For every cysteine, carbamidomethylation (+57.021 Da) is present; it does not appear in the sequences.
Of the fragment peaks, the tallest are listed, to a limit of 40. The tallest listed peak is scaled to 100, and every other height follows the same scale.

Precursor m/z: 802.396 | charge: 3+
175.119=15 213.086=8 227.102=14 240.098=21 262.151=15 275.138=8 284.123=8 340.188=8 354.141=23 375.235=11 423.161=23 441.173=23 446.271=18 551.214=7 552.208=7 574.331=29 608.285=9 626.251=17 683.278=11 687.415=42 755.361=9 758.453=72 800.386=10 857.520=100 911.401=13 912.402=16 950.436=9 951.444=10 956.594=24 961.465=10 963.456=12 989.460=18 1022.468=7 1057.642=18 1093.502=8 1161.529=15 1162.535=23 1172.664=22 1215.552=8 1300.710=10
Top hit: [-17.0265]-QQNSQGGFSSTQDTVVALQALSR
Estimated probability: 99%
Alternatives: n/a
PTMs: cyclisation to pyroglutamate on the N-terminus
Elemental formula: C100H161N31O38
Monoisotopic mass: 2404.1619 Da
Bonds covered: 16 of 22
Neutral mass: 2404.166 Da
Fragment matches: y1+ at 175.119; y2+ at 262.151; y3+ at 375.235; y4+ at 446.271; y5+ at 574.331; y6+ at 687.415; y7+ at 758.453; y8+ at 857.520; y9+ at 956.594; y10+ at 1057.642; y11+ at 1172.664; b2+ at 240.098; b3+ at 354.141; b4+ at 441.173; b6+ at 626.251; b7+ at 683.278; b4-H2O+ at 423.161; b5-NH3+ at 552.208

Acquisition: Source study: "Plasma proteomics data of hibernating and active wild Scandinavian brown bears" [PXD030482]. Origin (species): Ursus arctos arctos. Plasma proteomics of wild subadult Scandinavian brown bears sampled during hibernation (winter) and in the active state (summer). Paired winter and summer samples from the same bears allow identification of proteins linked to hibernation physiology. Sample conditions: material: blood plasma (EDTA); extract: 50K MWCO filter permeate. The digestion used trypsin. How were the spectra acquired? On Q Exactive HF, using HCD.